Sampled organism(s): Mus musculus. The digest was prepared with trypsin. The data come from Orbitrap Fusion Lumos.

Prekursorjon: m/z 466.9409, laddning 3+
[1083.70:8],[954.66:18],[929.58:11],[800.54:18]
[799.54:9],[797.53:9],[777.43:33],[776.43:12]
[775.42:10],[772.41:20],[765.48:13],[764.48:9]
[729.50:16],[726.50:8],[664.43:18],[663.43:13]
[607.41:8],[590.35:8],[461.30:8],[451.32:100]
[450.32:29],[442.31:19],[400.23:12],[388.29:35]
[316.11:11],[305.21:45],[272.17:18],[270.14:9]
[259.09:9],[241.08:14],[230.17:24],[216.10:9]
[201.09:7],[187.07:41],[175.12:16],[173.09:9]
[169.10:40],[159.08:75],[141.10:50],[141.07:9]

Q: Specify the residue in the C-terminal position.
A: That is lysine (K).

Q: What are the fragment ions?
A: {"451.32": "y1 +K[+304.2071]", "442.31": "y2²⁺ +K[+304.2071]", "954.66": "y3 +A", "1083.70": "y4 +E", "187.07": "b2 +DA", "316.11": "b3 +E", "159.08": "a2", "305.21": "intact tag"}

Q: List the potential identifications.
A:
1) DAEEAK[+304.2071]K[+304.2071] (prob. 98%)

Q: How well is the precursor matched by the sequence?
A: Error -0.2 ppm vs. calculated m/z 466.9410.